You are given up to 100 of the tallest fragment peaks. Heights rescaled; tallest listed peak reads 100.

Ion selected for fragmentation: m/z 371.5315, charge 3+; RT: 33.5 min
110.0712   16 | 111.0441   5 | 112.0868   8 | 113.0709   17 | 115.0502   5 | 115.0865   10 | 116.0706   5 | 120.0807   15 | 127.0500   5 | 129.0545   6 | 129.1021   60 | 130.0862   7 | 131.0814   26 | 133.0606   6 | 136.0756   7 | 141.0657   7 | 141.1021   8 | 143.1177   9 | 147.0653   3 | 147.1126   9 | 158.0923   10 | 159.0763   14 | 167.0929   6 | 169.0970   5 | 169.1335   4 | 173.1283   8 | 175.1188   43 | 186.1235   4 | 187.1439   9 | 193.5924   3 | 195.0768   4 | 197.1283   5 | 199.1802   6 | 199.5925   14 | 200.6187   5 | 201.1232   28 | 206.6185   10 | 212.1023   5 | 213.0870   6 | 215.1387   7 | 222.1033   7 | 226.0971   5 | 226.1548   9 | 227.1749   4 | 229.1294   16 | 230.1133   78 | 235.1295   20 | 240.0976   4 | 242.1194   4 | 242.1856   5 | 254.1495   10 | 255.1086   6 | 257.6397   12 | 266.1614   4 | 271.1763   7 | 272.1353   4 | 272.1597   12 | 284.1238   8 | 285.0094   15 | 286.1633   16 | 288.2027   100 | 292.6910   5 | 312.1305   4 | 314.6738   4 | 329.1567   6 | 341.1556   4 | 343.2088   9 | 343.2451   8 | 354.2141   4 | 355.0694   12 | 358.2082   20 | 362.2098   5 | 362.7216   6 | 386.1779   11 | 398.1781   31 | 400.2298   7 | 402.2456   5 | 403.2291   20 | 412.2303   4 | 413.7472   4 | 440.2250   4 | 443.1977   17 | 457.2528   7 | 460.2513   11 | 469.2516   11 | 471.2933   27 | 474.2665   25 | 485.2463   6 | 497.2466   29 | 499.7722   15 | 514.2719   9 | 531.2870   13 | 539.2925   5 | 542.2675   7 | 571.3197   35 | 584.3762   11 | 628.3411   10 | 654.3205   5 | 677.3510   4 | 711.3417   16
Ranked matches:
1. (cam)-GGDRVPADLR - leaning
2. GGD(cam)RVPADLR - doubtful
3. GGD(cam)RVPADIR - doubtful
Measured neutral mass: 1111.573 Da
Assigned peaks for the leading candidate:
* 288.2027 = y2
* 175.1188 = y1
* 571.3197 = y5
* 474.2665 = y4
* 403.2291 = y3
* 443.1977 = b4
* 286.1633 = y5++
* 499.7722 = y9++
* 158.0923 = y1-NH3
* 514.2719 = a5
* 112.0868 = imm R-NH3
* 284.1238 = internal PAD
* 222.1033 = b4++
* 542.2675 = b5
* 271.1763 = y2-NH3
* 329.1567 = internal GDR
* 115.0502 = b1
* 413.7472 = y7++

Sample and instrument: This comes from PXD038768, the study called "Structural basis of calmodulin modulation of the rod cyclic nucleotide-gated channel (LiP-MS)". This one is from Bos taurus. Limited proteolysis coupled to mass spectrometry (LiP-MS) was used to map structural changes in the rod cyclic nucleotide-gated channel when it binds calmodulin, directly in native bovine rod outer segment membranes. Membrane suspensions were incubated with increasing amounts of calmodulin (0-3 ug) and briefly digested with proteinase K (LiP), or mock-treated with water as trypsin-only controls, in quadruplicates. Recorded for this sample: material: rod outer segment membranes. Proteolysis: trypsin. Precursors were fragmented using HCD; instrument: Orbitrap Exploris 480.